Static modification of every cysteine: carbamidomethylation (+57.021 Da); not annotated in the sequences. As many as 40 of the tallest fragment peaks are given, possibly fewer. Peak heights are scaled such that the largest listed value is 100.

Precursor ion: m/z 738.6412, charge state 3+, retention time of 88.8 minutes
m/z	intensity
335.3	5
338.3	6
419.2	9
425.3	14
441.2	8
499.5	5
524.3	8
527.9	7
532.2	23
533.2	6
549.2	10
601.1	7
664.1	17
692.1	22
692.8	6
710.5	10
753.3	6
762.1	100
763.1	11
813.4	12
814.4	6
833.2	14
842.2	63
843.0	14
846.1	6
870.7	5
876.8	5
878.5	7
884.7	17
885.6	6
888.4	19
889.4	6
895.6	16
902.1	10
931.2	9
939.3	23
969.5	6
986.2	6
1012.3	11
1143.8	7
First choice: no peptide assigned

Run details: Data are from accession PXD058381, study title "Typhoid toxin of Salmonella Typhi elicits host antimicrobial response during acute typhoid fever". Organism: Homo sapiens. Conditions of this sample: material: blood plasma, immunodepleted of 14 abundant proteins. The proteins were cleaved with trypsin. Measured on LTQ Orbitrap Elite (CID). MS2 resolution: low (0.5 m/z tolerance).